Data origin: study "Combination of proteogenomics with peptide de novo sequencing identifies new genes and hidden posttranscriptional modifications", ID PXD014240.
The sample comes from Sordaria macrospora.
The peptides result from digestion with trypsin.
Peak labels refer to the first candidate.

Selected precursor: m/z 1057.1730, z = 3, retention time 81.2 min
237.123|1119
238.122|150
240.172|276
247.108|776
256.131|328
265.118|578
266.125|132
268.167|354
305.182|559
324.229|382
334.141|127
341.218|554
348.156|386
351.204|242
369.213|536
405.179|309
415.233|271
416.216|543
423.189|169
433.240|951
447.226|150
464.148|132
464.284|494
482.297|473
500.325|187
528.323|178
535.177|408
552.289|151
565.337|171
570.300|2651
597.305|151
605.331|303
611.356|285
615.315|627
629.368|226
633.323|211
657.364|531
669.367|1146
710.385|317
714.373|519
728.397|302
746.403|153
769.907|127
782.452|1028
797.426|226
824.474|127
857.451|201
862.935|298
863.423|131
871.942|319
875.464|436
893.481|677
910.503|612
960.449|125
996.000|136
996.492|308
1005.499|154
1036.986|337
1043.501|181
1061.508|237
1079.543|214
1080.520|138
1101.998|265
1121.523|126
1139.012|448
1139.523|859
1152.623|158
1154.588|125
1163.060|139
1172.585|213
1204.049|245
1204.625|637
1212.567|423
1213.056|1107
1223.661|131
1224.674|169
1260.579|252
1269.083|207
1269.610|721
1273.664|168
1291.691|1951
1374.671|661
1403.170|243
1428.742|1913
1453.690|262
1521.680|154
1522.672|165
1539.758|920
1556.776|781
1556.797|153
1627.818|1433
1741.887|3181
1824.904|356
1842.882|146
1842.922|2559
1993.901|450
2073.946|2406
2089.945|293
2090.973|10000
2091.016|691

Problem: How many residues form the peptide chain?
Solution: It contains 28 residues.

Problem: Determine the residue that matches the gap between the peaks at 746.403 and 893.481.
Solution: Taking the difference yields 147.078, in agreement with phenylalanine (F), residue mass 147.068.

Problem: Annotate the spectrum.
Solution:
305.18: y3
433.24: y4
570.30: y5
669.37: y6
782.45: y7
910.50: y8
1204.63: y10
1291.69: y11
1428.74: y12
1556.80: y13
1627.82: y14
1741.89: y15
1842.92: y16
1993.90: y17
2090.97: y18
1139.01: y20++
1212.57: y21++
1269.08: y22++
265.12: b2
423.19: b4
633.32: b6
746.40: b7
893.48: b8
1079.54: b10
415.23: y4-H2O
416.22: y4-NH3
552.29: y5-H2O
1273.66: y11-H2O
1539.76: y13-NH3
769.91: y13-H2O++
862.94: y15-NH3++
1824.90: y16-H2O
2073.95: y18-NH3
1036.99: y18-H2O++
1102.00: y19-NH3++
1204.05: y21-NH3++
1260.58: y22-NH3++
247.11: b2-H2O
348.16: b3-H2O
405.18: b4-H2O
615.32: b6-H2O
728.40: b7-H2O
875.46: b8-H2O
237.12: a2
605.33: a6
256.13: internal-TGP
266.13: internal-QH
268.17: internal-GPI
324.23: internal-PIL
334.14: internal-FGE
341.22: internal-QLV
369.21: internal-TGPI
447.23: internal-LFGE
464.15: internal-PC[Trioxidation]TN
657.36: internal-PILFGE
1139.52: y20++ isotope

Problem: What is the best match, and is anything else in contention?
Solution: YTTGPILFGEPC[Trioxidation]TNAQHSFFQLVHQGTK
Conf.: 0.85
Competing matches: something else (confidence 0.15)

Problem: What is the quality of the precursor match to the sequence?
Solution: Since the calculated m/z is 1057.1731, the error works out to -0.1 ppm.

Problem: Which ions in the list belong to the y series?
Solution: y3, y4, y5, y6, y7, y8, y10, y11, y12, y13, y14, y15, y16, y17, y18, y20, y21 and y22.

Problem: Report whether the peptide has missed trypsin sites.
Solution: None were missed.

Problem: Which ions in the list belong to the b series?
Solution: b2, b4, b6, b7, b8 and b10.